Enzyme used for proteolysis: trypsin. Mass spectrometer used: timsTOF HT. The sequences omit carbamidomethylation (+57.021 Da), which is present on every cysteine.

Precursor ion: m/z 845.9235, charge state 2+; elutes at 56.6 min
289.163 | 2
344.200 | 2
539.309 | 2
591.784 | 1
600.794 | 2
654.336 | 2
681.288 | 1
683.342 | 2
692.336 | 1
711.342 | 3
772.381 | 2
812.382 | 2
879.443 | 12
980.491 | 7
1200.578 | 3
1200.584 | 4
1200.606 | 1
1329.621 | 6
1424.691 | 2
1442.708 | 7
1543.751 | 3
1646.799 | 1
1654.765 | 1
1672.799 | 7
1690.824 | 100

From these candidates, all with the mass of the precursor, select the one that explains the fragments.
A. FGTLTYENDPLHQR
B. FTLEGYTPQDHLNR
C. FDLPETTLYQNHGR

B, sequence FTLEGYTPQDHLNR. Match counts for b and y ions: 5 for A, 13 for B and 2 for C.

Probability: 90%
Peak identities:
prec: 1690.824
y7: 879.443
y8: 980.491
y12: 1442.708
y11: 1329.621
y10: 1200.578
y13: 1543.751
b6: 711.342
y4: 539.309
y2: 289.163
b7: 812.382
a6: 683.342
b3-H2O: 344.200
y10^2: 600.794
y5: 654.336
y12-H2O: 1424.691
y13^2: 772.381
y10-H2O^2: 591.784